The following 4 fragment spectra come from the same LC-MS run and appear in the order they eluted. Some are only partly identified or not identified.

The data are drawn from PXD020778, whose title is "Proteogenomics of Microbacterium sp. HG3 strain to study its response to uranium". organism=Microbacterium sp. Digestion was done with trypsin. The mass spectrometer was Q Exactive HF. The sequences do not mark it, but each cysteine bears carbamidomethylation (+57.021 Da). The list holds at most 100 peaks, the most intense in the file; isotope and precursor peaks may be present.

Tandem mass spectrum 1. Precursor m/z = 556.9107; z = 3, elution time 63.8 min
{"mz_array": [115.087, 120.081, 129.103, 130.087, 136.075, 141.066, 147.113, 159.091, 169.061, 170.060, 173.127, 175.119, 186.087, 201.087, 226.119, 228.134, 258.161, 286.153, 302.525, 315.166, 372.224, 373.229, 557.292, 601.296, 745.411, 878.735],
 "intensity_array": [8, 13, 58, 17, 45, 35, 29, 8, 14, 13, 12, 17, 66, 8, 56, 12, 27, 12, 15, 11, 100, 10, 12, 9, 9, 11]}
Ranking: no peptide assigned
Observed mass: 1667.710 Da

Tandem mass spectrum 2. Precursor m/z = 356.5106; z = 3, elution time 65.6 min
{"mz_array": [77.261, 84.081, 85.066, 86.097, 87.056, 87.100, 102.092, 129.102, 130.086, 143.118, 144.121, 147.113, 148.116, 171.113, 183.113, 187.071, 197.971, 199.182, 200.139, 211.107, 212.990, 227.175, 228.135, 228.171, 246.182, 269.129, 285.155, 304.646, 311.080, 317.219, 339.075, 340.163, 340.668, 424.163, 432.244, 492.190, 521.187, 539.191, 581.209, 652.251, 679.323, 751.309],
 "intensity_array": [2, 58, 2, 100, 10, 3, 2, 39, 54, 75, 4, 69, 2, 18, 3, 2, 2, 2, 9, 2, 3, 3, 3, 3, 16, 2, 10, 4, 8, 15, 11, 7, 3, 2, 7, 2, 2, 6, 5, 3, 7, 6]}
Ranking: not identified
Observed mass: 1066.510 Da

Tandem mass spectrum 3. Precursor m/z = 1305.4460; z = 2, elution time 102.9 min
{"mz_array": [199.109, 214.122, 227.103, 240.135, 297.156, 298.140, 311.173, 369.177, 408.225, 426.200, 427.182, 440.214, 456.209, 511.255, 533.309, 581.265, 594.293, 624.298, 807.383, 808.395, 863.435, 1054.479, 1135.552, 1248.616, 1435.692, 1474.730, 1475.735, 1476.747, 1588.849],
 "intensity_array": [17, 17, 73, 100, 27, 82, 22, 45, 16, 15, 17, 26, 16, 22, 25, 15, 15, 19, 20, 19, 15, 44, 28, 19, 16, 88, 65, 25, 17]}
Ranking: no confident match
Observed mass: 2608.877 Da

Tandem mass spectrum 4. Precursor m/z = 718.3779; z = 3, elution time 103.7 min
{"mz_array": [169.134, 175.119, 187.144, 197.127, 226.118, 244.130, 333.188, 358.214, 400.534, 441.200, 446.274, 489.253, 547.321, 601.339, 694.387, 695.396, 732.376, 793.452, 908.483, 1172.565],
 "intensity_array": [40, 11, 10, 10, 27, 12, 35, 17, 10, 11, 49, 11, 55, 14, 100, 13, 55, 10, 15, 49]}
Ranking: unassigned
Observed mass: 2152.112 Da